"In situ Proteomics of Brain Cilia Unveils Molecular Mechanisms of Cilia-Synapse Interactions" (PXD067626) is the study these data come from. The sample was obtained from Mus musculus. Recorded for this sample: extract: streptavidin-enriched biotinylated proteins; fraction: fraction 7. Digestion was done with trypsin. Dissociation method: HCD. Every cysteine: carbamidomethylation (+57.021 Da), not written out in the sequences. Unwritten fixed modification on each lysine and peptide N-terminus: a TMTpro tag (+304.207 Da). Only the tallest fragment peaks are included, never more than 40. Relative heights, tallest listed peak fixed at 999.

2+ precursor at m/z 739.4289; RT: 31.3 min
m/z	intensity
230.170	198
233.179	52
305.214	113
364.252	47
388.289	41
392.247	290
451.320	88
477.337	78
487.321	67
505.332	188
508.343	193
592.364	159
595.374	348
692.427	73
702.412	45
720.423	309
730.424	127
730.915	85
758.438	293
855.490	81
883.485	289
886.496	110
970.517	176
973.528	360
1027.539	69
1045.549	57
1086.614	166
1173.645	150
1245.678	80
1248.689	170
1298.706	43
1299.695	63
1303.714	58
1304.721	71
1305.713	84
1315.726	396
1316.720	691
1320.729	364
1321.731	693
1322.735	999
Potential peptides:
1) SISQYSGK (confidence 99%)
Modified residues: only the fixed ones
Calculated monoisotopic mass: 1476.8433 Da
Intensity explained: 47%
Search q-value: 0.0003
From protein: Testican-2 (Spock2, Q9ER58)
Position in protein: 47-54
Assigned peaks:
230.170	198	n/a
233.179	52	n/a
305.214	113	whole tag
364.252	47	a1
388.289	41	n/a
392.247	290	b1
451.320	88	y1
477.337	78	a2
487.321	67	b2-18
505.332	188	b2
508.343	193	y2
592.364	159	b3
595.374	348	y3
692.427	73	a4
702.412	45	b4-18
720.423	309	b4
730.424	127	precursor-18^2
730.915	85	precursor-17^2
758.438	293	y4
855.490	81	a5
883.485	289	b5
886.496	110	y5
970.517	176	b6
973.528	360	y6
1027.539	69	b7
1045.549	57	n/a
1086.614	166	y7
1173.645	150	n/a
1245.678	80	n/a
1248.689	170	n/a
1298.706	43	n/a
1299.695	63	n/a
1303.714	58	n/a
1304.721	71	n/a
1305.713	84	n/a
1315.726	396	n/a
1316.720	691	n/a
1320.729	364	n/a
1321.731	693	n/a
1322.735	999	n/a